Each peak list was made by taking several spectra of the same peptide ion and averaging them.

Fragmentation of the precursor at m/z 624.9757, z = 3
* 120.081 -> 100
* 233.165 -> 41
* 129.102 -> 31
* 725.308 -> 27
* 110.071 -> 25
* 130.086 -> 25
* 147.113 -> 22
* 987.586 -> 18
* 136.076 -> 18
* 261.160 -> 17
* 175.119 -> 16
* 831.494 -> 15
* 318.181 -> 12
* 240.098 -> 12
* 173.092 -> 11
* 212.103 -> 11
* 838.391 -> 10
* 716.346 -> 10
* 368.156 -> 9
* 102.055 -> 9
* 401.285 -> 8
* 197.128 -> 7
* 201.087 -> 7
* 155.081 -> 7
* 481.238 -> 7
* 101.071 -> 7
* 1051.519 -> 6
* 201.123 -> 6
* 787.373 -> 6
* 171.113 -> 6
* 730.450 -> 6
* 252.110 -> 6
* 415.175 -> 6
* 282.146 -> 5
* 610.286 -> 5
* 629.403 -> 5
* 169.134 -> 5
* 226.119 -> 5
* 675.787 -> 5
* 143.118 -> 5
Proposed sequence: Q(pyro)EQLENLVNHYLFDK
How sure: good
Could also be: none in contention
PTMs: cyclisation to pyroglutamate on Q1
Molecular formula: C85H125N21O27
Monoisotopic mass: 1871.9054 Da
Matched intensity: 62%
Bond coverage: 4 of 14
Taxon: Escherichia coli
Stretches of unproven order: Q1-N6, V8-N9, H10-D14
Fragment annotation: 147.113 (y1), 725.308 (b6), 838.391 (b7), 1051.519 (b9), 129.102 (y1-H2O), 130.086 (y1-NH3), 233.165 (LF-CO internal), 252.110 (NH internal), 261.160 (LF internal), 415.175 (NHY internal), 101.071 (immonium Q), 102.055 (immonium E), 110.071 (immonium H), 120.081 (immonium F), 136.076 (immonium Y)

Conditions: The sample was sourced from Escherichia coli. Fragmented by HCD.